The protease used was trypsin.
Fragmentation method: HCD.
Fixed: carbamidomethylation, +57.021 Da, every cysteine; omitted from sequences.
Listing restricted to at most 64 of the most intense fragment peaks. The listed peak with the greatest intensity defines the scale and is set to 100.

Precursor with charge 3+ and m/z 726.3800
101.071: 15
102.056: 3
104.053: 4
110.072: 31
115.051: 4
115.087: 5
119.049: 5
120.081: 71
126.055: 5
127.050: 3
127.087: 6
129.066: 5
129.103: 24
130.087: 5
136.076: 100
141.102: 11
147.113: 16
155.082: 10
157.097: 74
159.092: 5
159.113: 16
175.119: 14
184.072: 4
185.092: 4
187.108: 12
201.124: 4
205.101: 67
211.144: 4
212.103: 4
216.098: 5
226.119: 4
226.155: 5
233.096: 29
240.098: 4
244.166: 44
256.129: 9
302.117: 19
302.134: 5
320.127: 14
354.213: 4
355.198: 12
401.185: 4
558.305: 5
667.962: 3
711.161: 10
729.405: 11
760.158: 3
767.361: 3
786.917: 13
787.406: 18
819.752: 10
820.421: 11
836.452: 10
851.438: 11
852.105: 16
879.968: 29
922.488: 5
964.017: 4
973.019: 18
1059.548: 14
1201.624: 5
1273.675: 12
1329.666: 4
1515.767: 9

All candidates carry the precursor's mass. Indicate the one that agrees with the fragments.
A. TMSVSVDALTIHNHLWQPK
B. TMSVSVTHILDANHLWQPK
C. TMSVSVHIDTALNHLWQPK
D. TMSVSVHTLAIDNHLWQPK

Candidate A.

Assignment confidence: confident
Assigned peaks: {"imm. Q": 101.071, "imm. M": 104.053, "imm. H": 110.072, "y1-18": 129.103, "y1-17": 130.087, "y1": 147.113, "imm. W": 159.092, "int. SV-28": 159.113, "int. SV": 187.108, "a2": 205.101, "int. QP": 226.119, "y2-18": 226.155, "b2": 233.096, "y2": 244.166, "b3-18": 302.117, "int. SVD": 302.134, "b3": 320.127, "y3-18": 354.213, "y3-17": 355.198, "b4-18": 401.185, "y4": 558.305, "y12(2+)": 729.405, "y13(2+)": 786.917, "y14(2+)": 836.452, "y15(2+)": 879.968, "y7": 922.488, "y17-18(2+)": 964.017, "y17(2+)": 973.019, "y8": 1059.548, "y10": 1273.675}